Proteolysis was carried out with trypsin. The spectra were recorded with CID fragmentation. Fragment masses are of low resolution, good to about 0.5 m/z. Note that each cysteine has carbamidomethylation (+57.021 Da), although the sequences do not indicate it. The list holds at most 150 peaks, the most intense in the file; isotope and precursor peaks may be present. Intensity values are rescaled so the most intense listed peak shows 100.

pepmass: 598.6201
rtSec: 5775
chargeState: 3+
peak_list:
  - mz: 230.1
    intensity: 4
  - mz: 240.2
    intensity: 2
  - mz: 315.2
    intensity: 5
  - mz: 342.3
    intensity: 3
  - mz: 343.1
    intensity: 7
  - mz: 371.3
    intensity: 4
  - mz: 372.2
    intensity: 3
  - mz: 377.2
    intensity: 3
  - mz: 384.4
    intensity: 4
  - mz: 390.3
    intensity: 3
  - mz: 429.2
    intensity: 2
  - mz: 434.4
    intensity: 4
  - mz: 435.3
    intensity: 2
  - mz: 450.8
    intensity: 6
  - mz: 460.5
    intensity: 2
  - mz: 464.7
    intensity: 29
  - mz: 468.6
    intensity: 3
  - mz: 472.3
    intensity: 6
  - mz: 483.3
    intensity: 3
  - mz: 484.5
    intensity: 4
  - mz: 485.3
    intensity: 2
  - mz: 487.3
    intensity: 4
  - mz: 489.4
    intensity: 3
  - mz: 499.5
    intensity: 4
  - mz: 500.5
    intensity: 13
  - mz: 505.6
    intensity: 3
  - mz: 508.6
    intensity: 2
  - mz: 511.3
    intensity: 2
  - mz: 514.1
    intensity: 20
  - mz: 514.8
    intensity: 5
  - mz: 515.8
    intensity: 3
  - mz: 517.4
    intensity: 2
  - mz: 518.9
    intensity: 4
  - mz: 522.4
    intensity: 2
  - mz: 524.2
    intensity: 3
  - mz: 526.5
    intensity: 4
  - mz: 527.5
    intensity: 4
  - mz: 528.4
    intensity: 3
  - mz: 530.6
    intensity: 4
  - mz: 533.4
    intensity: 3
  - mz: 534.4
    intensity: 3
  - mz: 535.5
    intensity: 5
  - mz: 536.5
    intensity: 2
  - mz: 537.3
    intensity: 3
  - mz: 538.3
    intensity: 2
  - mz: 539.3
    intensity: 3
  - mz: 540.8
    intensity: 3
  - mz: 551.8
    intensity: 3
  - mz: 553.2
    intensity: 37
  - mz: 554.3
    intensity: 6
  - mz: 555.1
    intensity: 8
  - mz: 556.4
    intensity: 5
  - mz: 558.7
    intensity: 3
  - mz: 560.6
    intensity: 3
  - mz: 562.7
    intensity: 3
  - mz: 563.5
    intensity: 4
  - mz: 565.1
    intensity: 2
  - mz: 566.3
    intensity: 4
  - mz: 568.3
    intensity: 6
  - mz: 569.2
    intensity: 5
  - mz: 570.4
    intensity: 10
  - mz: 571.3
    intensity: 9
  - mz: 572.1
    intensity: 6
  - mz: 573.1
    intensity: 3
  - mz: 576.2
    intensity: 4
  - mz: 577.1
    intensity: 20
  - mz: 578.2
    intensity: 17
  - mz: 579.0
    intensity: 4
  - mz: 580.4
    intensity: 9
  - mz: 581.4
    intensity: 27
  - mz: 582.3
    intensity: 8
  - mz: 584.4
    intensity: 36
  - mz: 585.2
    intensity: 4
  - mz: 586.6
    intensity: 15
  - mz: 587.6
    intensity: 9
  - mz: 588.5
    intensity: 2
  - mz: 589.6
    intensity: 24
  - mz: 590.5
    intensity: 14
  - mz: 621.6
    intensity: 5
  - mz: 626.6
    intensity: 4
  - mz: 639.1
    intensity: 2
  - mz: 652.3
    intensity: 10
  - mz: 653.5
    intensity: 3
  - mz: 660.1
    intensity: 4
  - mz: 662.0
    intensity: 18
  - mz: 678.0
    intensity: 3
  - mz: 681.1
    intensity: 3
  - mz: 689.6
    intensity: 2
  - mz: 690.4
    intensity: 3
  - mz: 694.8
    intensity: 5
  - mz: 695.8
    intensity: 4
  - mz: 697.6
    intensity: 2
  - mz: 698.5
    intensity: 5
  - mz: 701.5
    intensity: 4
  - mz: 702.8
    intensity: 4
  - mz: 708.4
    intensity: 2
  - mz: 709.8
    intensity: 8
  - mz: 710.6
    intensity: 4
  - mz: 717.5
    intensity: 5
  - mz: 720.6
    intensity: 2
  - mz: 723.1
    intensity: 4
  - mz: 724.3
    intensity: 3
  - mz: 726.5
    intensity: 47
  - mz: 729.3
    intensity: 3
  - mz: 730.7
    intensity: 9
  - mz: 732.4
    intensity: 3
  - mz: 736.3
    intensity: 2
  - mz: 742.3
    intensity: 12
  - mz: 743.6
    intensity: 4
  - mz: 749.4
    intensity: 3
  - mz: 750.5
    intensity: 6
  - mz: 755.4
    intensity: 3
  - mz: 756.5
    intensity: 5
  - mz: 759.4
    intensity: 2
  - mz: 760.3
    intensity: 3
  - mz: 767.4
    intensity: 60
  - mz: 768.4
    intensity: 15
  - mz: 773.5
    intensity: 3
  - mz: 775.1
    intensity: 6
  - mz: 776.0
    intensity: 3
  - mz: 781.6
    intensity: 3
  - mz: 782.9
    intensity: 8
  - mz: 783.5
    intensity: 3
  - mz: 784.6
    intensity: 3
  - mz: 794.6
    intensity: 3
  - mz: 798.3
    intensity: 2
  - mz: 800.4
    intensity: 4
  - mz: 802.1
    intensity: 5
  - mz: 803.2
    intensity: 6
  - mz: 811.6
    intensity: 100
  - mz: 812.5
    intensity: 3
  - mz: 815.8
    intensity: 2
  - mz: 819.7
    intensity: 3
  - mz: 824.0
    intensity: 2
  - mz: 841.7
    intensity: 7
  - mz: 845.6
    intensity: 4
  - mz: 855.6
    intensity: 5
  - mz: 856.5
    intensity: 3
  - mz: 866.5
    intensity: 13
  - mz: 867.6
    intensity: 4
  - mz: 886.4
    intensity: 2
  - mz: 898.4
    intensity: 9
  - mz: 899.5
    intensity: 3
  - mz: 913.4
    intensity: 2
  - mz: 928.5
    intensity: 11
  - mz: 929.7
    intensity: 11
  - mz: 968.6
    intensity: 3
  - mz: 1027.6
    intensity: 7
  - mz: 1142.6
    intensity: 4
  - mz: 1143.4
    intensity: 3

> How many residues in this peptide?
Its length is 14 residues.

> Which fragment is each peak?
m/z 230.1: b2
m/z 343.1: b3
m/z 390.3: y3
m/z 464.7: b7^2+
m/z 472.3: b4
m/z 514.1: b8^2+
m/z 553.2: y4
m/z 554.3: y4 isotope
m/z 652.3: y5
m/z 653.5: y5 isotope
m/z 662.0: y10^2+
m/z 726.5: y11^2+
m/z 742.3: b6
m/z 767.4: y6
m/z 768.4: y6 isotope
m/z 811.6: y13^2+
m/z 866.5: y7
m/z 867.6: y7 isotope
m/z 928.5: b7
m/z 1027.6: b8
m/z 1142.6: b9

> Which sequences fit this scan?
1) [Carbamyl]-EGLENRWVDVYENK	very likely

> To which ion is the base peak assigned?
m/z 811.6 is y13^2+: the last 13 residues (GLENRWVDVYENK), charge 2+.